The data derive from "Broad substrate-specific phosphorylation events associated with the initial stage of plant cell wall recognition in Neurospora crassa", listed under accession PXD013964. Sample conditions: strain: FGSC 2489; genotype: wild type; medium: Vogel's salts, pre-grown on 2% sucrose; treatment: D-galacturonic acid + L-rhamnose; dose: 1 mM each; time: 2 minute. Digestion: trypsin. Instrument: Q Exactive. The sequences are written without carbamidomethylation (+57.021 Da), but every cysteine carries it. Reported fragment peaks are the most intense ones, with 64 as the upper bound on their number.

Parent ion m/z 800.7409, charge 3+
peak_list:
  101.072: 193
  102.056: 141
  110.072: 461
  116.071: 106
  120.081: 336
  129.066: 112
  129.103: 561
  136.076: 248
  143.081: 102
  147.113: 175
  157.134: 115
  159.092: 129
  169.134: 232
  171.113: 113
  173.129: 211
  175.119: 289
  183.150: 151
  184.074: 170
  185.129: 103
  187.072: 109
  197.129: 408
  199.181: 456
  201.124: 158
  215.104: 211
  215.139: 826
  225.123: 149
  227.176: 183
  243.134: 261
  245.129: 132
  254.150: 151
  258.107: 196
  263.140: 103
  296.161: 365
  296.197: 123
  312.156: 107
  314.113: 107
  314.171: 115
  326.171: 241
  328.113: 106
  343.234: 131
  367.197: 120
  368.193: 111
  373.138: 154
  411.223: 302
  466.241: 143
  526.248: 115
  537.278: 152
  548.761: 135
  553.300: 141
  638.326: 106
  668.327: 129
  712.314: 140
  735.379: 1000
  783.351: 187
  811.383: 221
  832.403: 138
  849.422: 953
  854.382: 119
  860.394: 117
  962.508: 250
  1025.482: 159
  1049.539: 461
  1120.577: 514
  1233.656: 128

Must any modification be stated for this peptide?
No.

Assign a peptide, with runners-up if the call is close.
{"EIAADDPVVDAAIASINPTAYQR": "firm, 99%"}

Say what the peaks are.
101.072 Q immonium, 102.056 a1, 136.076 Y immonium, 143.081 internal AA, 157.134 internal IA-CO, 169.134 internal PV-CO, 173.129 internal SI-CO, 175.119 y1, 185.129 internal IA, 187.072 internal AD, 197.129 internal PV, 201.124 internal SI, 215.104 internal VD, 215.139 a2, 225.123 b2-H2O, 243.134 b2, 258.107 internal AAD, 296.161 b3-H2O, 296.197 internal PVV, 312.156 internal DPV, 314.171 b3, 328.113 internal DDP, 367.197 b4-H2O, 368.193 y6^2, 373.138 internal AADD, 411.223 internal DPVV, 466.241 y3, 537.278 y4, 553.300 internal PVVDAA, 638.326 y5, 712.314 b7, 735.379 y6, 811.383 b8, 832.403 y7-NH3, 849.422 y7, 962.508 y8, 1025.482 b10, 1049.539 y9, 1120.577 y10, 1233.656 y11

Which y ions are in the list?
y1, y3, y4, y5, y6, y7, y8, y9, y10 and y11.

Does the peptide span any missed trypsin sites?
No site was missed.

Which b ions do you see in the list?
b2, b3, b7, b8 and b10.